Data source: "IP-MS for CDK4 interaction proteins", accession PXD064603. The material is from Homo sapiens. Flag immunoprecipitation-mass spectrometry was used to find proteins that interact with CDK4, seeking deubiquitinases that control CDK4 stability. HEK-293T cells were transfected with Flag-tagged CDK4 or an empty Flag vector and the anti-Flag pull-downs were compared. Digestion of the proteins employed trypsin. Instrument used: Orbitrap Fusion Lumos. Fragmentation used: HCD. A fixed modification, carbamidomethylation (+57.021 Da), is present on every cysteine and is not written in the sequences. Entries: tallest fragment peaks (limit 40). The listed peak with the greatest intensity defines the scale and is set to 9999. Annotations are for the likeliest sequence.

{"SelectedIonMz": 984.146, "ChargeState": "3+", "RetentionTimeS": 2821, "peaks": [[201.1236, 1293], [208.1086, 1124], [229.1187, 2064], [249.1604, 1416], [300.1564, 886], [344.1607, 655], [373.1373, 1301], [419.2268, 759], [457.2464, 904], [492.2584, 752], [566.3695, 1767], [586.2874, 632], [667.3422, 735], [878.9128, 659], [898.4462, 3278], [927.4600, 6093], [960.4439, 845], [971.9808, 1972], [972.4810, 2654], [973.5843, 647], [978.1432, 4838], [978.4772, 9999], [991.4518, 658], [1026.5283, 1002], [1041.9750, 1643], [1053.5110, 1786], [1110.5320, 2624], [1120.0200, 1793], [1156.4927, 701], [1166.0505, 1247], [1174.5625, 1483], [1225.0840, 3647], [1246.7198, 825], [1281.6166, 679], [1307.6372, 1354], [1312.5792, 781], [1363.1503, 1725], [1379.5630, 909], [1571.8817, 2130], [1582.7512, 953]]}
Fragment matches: 492.26 is y4+ | 898.45 is y15++ | 971.98 is y16++ +F | 1053.51 is y17++ +Y | 1110.53 is y18++ +N | 1174.56 is y19++ +Q | 1225.08 is y20++ +T | 1281.62 is y21++ +I | 1363.15 is y22++ +Y | 1166.05 is y19-NH3++ | 208.11 is b2-H2O+ | 586.29 is b5-NH3+ | 991.45 is b8-NH3+ | 978.14 is prec-H2O+++ | 978.48 is prec-NH3+++ | 201.12 is int TV | 972.48 is y16++ M+1
Match: QPYITQNYFPVGTVVE[Methyl]YECRPGYR [very low, 15%] or QPYITQNYFPVGTVVEYE[Methyl]CRPGYR [very low, 15%] or QPYITQNYFPVGTVVEYECR[Methyl]PGYR [very low, 10%]
Same sequence; the site is what is uncertain.
Observed mass: 2949.416 Da